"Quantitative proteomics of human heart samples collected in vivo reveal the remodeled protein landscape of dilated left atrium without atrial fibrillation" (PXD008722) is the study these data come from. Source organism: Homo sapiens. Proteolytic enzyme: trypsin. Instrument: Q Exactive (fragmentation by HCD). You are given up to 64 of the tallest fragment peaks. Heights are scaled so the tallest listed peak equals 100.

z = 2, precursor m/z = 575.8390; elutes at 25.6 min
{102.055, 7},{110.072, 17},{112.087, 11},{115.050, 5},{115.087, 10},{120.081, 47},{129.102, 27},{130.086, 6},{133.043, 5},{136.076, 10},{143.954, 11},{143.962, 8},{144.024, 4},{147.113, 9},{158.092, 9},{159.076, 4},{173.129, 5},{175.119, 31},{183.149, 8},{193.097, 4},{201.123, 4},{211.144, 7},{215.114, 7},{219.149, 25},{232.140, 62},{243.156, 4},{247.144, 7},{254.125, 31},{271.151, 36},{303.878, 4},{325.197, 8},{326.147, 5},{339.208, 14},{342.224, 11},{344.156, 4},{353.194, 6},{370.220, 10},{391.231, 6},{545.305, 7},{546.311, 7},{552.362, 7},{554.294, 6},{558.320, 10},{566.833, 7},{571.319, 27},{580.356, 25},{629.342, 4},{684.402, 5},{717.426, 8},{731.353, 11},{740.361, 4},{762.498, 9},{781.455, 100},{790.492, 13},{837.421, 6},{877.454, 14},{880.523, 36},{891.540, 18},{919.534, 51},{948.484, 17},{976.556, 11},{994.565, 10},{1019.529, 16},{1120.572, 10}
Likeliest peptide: GGRVPLPIEGR (99%)
Mods: none
Error: +1.4 ppm
Explained intensity: 63%
Bond coverage: 9 of 10
Protein: Alpha-sarcoglycan (SGCA, Q16586)
Position in protein: 182-192
Order not fixed by the main ion series: none
Annotated peaks: 175.119 = y1 | 232.140 = y2 | 571.319 = y5 | 684.402 = y6 | 781.455 = y7 | 391.231 = y7(2+) | 880.523 = y8 | 115.050 = b2 | 271.151 = b3 | 370.220 = b4 | 580.356 = b6 | 339.208 = b7(2+) | 790.492 = b8 | 919.534 = b9 | 976.556 = b10 | 158.092 = y1-17 | 215.114 = y2-17 | 344.156 = y3-17 | 554.294 = y5-17 | 254.125 = b3-17 | 353.194 = b4-17 | 243.156 = a3 | 342.224 = a4 | 552.362 = a6 | 762.498 = a8 | 891.540 = a9 | 566.833 = precursor-18(2+) | 183.149 = internal PL-28 | 211.144 = internal PL | 102.055 = Imm-E | 112.087 = Imm-R-17